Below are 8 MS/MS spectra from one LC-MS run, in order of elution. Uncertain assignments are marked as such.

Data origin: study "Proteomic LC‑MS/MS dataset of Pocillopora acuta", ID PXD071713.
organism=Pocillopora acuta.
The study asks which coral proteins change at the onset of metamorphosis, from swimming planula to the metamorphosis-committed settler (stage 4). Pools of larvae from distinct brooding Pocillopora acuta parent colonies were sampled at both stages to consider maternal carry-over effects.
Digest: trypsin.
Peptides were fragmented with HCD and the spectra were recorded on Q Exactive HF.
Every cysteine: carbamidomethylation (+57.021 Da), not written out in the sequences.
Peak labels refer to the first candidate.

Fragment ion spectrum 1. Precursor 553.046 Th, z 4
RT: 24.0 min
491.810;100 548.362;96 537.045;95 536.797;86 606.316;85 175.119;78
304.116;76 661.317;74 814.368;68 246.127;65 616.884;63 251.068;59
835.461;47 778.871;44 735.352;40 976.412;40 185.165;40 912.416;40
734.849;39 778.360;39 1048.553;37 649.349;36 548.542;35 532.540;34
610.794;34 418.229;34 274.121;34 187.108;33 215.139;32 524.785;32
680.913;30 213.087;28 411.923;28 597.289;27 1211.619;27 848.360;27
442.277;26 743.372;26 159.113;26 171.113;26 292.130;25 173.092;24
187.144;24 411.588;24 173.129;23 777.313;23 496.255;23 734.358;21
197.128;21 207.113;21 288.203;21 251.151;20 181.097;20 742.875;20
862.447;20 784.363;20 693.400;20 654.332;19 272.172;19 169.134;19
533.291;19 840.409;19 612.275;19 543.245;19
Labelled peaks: y1 +R at 175.12, y2 +P at 272.17, y8^2 at 442.28, y9^2 +V at 491.81, y11^2 +HI at 616.88, y11^3 at 411.59, y12^2 +Q at 680.91, b7 at 777.31, b8 +A at 848.36, b9 +Q at 976.41, b6-CH4SO at 612.28, b8-CH4SO at 784.36, b9-CH4SO at 912.42, precursor-CH4SO^4 at 536.80, precursor-NH3^4 at 548.54, y11^3 M+1 at 411.92, precursor-CH4SO^4 M+1 at 537.05
ID: GREGEM[Oxidation]TAQHIVLATGLRPR with an M+1 precursor (90%)

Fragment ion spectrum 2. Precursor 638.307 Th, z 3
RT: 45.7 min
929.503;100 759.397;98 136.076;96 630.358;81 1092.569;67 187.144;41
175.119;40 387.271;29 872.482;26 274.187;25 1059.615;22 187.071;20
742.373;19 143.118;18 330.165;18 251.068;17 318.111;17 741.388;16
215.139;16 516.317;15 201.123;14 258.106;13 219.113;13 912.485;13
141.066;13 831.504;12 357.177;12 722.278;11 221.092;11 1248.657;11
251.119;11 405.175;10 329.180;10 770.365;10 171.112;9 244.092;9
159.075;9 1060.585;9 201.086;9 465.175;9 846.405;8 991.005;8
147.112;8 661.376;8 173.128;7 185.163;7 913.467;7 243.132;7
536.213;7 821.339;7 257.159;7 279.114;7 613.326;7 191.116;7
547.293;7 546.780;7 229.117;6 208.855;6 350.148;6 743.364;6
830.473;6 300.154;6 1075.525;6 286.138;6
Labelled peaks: y1 +R at 175.12, y2 +V at 274.19, y3 +I at 387.27, y4 +E at 516.32, y5 +N at 630.36, y6 +E at 759.40, y7 +L at 872.48, y8 +G at 929.50, y9 +Y at 1092.57, y9^2 at 546.78, y11 +GV at 1248.66, b2 +AD at 187.07, b3 +M at 318.11, b4 +F at 465.18, b5 +A at 536.21, b7 +EG at 722.28, b8 +V at 821.34, y2-NH3 at 257.16, y5-NH3 at 613.33, y6-H2O at 741.39, y6-NH3 at 742.37, y8-NH3 at 912.49, y9-NH3 at 1075.53, a2 at 159.08, int GL-CO at 143.12, int GL at 171.11, int FA-CO at 191.12, int AE at 201.09, int LE-CO at 215.14, int FA at 219.11, int YG at 221.09, int LE at 243.13, int EN at 244.09, int MF-CO at 251.12, int AEG at 258.11, int MF at 279.11, int EGV at 286.14, int GLE at 300.15, int LEN at 357.18, int FAEG at 405.18, immonium Y at 136.08
ID: ADMFAEGVYGLENEIVR (75%)

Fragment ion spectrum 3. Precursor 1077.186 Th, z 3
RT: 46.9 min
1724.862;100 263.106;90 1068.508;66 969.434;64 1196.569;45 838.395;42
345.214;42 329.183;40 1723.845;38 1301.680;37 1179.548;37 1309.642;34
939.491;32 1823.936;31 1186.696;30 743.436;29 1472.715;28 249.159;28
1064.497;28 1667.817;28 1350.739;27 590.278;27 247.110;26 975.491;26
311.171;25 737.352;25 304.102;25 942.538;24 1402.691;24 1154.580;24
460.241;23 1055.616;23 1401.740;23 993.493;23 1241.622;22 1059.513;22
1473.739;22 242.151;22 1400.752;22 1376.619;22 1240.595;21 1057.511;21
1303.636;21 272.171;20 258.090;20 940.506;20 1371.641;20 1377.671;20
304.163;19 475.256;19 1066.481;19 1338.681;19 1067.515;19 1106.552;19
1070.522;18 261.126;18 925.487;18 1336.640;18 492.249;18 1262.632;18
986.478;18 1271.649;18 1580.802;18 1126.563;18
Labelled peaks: y4 at 475.26, y5 +D at 590.28, y6 +F at 737.35, y7 +T at 838.40, y8 +M at 969.43, y9 +V at 1068.51, y10 +Q at 1196.57, y11 +I at 1309.64, y12 +Y at 1472.72, b4 at 492.25, b10 at 1154.58, b12 +PS at 1338.68, b23^2 at 1377.67, y3-H2O at 329.18, y10-NH3 at 1179.55, a2 at 249.16
ID: LYNTISNGKYPSWTMYIQVMTFDQAEK with an M+1 precursor (90%)

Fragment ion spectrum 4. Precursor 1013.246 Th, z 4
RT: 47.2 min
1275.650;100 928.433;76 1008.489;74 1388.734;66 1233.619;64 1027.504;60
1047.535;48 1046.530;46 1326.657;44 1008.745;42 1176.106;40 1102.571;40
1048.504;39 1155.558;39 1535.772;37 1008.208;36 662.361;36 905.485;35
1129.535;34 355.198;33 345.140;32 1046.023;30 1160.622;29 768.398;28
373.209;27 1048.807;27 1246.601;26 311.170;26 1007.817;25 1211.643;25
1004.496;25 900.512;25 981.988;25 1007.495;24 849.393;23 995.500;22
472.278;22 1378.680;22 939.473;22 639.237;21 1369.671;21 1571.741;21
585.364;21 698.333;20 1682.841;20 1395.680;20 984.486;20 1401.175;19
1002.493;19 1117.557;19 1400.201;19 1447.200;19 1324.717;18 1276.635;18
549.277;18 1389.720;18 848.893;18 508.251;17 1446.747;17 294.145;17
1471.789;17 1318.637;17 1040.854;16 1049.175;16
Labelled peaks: y4 at 508.25, y6 +FL at 768.40, y7 +C at 928.43, y8 +V at 1027.50, y9 +Q at 1155.56, y16^2 at 995.50, y17^2 +T at 1046.02, y18^2 +I at 1102.57, y19^2 +F at 1176.11, y20^2 +D at 1233.62, y21^2 +W at 1326.66, y22^2 +F at 1400.20, y25^2 +PDM at 1571.74, b3 +NPV at 311.17, b5 +TH at 549.28, b6 +L at 662.36, b8 +KD at 905.49, b10 +PD at 1117.56, b12 +MF at 1395.68, b12^2 at 698.33, b14^2 +WD at 848.89, b25^3 at 1007.50, b3-NH3 at 294.15, b22-H2O^2 at 1318.64, b23-NH3^2 at 1369.67, b14^2 M+1 at 849.39, y17^2 M+1 at 1046.53
ID: NPVTHLKDPDMFWDFITLRPETTHQVCFLFADR with an M+3 precursor (99%)

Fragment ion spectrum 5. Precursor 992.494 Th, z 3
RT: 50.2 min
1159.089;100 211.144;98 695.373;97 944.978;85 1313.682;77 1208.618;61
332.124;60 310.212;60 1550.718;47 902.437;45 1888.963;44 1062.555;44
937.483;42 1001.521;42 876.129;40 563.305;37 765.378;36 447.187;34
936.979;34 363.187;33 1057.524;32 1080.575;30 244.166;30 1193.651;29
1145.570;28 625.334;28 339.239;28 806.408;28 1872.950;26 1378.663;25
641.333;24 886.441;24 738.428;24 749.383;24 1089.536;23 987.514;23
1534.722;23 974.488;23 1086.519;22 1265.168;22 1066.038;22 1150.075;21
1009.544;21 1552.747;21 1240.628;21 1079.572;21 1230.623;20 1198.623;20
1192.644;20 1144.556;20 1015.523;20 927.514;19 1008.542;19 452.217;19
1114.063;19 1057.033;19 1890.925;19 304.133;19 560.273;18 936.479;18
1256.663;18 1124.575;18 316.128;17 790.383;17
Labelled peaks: y3 +TDK at 363.19, y5 +SI at 563.31, y6 +W[Oxidation] at 765.38, y7 +H at 902.44, y8 +L at 1015.52, y9 +E at 1144.56, y11 +SF at 1378.66, y13 +GD at 1550.72, y16 +PLK at 1888.96, y16^2 at 944.98, y17^2 +L at 1001.52, y18^2 +E at 1066.04, y19^2 +W at 1159.09, y20^2 +V at 1208.62, y21^2 +L at 1265.17, y22^2 +P at 1313.68, y22^3 at 876.13, b4 at 447.19, b5 +L at 560.27, y18-H2O^2 at 1057.03, y18-NH3^2 at 1057.52, y19-H2O^2 at 1150.08, b3-H2O at 332.12, b6-H2O at 641.33, int PL at 211.14, int PLV at 310.21, int WE at 316.13, int PLK at 339.24, int PLVWE at 625.33
ID: DSFPLVWELPLKGDSFELHW[Oxidation]SITDK (60%); DSFPLVWELPLKGDSFELH[Oxidation]WSITDK (15%)

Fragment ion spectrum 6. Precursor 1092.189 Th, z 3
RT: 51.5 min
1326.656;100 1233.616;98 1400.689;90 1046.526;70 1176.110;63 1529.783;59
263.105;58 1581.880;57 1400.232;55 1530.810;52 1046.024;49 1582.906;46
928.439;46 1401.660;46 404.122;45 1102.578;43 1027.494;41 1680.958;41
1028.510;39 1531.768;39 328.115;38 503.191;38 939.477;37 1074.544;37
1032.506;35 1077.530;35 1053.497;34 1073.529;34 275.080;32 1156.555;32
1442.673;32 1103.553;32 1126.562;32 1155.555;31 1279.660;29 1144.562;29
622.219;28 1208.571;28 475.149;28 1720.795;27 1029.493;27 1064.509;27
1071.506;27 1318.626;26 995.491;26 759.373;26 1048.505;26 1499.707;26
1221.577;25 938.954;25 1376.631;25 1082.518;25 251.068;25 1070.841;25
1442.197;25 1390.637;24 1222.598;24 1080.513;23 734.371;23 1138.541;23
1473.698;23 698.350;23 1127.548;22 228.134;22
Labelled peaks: y7 at 928.44, y8 +V at 1027.49, y9 +Q at 1155.56, y14 at 1720.80, y15^2 +R at 938.95, y16^2 +L at 995.49, y17^2 +T at 1046.02, y18^2 +I at 1102.58, y19^2 +F at 1176.11, y20^2 +D at 1233.62, y21^2 +W at 1326.66, y23^2 +M[Oxidation]F at 1473.70, y25^3 +PD at 1053.50, b3 +DPD at 328.12, b4 +M[Oxidation] at 475.15, b5 +F at 622.22, y9-NH3 at 1138.54, y11-NH3 at 1376.63, y17^2 M+1 at 1046.53, y9 M+1 at 1156.56
ID: DPDM[Oxidation]FWDFITLRPETTHQVCFLFADR with an M+1 precursor (90%)

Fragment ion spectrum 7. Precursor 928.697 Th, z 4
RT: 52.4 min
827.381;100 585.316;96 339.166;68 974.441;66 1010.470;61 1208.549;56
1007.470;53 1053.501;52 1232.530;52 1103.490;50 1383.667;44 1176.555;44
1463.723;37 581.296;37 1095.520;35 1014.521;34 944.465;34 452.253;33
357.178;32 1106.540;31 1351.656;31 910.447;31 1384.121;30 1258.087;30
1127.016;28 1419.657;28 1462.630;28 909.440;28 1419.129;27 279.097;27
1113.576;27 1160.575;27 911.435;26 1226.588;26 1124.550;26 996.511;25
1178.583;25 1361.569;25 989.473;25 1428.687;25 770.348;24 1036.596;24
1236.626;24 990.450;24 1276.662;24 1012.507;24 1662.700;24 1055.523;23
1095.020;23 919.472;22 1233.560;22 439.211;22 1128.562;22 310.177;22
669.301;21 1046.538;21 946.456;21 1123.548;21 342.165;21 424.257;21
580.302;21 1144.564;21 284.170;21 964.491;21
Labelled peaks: y2 +HK at 284.17, y5 +PGF at 585.32, y16^2 at 944.47, y18^2 +SM at 1053.50, y19^2 +M[Oxidation] at 1127.02, y20^2 +Y at 1208.55, y21^2 +V at 1258.09, y19-CH4SO^2 at 1095.02, y20-CH4SO^2 at 1176.56, b3-NH3 at 339.17, b4-NH3 at 452.25, b5-NH3 at 581.30, b9-H2O at 1014.52, b10-NH3 at 1178.58, b11-H2O at 1276.66, int NLE at 357.18, int PGFH at 439.21, y19-CH4SO^2 M+1 at 1095.52
ID: QINLELYASYVYM[Oxidation]SMAYHFDRDDVALPGFHK with an M+2 precursor (55%)

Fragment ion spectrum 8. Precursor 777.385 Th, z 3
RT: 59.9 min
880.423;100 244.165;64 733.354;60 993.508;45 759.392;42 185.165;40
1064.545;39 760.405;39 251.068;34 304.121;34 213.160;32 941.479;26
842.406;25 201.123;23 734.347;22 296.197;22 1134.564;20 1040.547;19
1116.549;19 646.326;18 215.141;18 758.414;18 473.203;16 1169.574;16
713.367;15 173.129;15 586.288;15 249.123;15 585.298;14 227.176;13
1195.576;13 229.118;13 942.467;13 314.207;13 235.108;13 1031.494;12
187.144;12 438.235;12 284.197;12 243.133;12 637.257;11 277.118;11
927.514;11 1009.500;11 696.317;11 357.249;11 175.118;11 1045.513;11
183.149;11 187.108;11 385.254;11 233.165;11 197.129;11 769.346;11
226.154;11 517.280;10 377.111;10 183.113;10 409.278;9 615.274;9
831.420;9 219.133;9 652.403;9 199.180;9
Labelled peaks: y2 +PK at 244.17, y3 +L at 357.25, y4 +C at 517.28, y5 +E at 646.33, y6 +S at 733.35, y7 +F at 880.42, y8 +I at 993.51, y9 +A at 1064.55, y10 +M at 1195.58, b2 +VL at 213.16, b3 +T at 314.21, b11 at 1134.56, y2-H2O at 226.15, b3-H2O at 296.20, b4-H2O at 409.28, b7-H2O at 652.40, b10-H2O at 1045.51, b11-H2O at 1116.55, a2 at 185.17, int LT-CO at 187.14, int LT-H2O at 197.13, int LT at 215.14, int AY at 235.11, int SEC at 377.11
ID: VLTITAAYDDAMAIFSECLPK with an M+1 precursor (99%)